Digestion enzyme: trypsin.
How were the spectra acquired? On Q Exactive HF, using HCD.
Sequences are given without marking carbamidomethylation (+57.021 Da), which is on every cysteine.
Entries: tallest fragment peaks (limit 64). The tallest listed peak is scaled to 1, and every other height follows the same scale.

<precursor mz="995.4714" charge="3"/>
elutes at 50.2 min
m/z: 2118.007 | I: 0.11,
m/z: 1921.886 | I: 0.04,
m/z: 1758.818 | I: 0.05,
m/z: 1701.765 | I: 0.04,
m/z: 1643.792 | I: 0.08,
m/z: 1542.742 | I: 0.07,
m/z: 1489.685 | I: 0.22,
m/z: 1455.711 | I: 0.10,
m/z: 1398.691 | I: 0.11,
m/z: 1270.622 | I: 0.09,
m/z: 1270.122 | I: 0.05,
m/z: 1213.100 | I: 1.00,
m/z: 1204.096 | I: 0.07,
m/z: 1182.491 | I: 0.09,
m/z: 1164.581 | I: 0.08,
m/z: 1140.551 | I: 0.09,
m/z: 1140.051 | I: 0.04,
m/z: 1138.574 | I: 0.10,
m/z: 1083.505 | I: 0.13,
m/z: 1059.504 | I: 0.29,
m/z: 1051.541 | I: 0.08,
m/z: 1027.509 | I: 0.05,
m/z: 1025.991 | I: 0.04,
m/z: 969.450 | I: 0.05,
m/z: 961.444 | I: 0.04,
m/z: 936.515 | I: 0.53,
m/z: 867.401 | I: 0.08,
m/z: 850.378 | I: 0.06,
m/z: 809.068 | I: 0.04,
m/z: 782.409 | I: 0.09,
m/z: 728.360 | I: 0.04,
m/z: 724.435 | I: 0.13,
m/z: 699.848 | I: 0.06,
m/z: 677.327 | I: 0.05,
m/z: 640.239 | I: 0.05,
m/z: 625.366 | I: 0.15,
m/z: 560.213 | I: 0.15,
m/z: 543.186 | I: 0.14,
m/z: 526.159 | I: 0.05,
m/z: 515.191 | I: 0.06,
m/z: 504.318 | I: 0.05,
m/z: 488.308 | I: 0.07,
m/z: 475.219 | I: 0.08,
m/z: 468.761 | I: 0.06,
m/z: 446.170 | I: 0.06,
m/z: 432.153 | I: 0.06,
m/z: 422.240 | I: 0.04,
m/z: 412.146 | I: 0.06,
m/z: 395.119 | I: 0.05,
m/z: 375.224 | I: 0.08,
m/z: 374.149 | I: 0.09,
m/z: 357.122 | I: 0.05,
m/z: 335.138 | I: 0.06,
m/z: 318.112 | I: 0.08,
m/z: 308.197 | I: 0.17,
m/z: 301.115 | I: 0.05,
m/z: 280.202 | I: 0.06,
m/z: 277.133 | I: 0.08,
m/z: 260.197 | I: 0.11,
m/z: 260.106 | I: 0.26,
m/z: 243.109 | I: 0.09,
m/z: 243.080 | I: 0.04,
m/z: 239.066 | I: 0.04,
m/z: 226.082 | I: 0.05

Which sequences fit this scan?
GEMQNPPIPVYDTSGPYSDPDVHIDLK - firm

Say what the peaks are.
mz,ion
243.109,int(QN)
260.106,int(MQ)
260.197,y2
308.197,int(PPI)
318.112,b3
374.149,int(MQN)
375.224,y3
422.240,int(NPPI)
446.170,b4
468.761,y8^2+
475.219,int(PVYD)
488.308,y4
504.318,int(PPIPV)
543.186,b5-NH3
560.213,b5
625.366,y5
640.239,b6-NH3
677.327,int(PDVHID)
699.848,y12^2+
724.435,y6
728.360,y13^2+
850.378,b8-NH3
867.401,b8
936.515,y8
961.444,y17^2+
1051.541,y9
1059.504,y19^2+
1138.574,y10
1164.581,y21^2+
1204.096,y22-H2O^2+
1213.100,y22^2+
1270.122,y23^2+
1270.622,y23^2+ isotope
1398.691,y12
1455.711,y13
1542.742,y14
1643.792,y15
1758.818,y16
1921.886,y17
2118.007,y19

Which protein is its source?
Phosphomethylpyrimidine synthase (thiC, Q0KF34), residues 55 to 81.